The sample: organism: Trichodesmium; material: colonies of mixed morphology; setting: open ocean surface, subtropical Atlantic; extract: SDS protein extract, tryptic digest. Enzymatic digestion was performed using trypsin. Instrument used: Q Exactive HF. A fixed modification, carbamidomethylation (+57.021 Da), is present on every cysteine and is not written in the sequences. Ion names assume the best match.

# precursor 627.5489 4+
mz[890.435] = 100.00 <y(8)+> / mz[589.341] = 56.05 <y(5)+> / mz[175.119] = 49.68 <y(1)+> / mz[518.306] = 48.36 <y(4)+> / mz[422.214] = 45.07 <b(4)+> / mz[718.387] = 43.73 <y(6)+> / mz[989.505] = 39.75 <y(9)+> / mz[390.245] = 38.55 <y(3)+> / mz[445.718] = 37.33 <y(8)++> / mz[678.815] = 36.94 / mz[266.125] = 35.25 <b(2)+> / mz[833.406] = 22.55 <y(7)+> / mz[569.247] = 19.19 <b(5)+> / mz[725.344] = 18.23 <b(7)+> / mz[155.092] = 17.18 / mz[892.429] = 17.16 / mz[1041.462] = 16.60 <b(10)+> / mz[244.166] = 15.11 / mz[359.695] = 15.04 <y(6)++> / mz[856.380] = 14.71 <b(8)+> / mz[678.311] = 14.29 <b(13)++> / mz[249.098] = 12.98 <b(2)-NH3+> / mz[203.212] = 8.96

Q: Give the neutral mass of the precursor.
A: Mass (neutral) 2506.166 Da, computed as (m/z − 1.00728) × 4.

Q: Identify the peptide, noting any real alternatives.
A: HQGVM(ox)VGMGQKDAYVGDEAQSKR
Match confidence: confident, 98%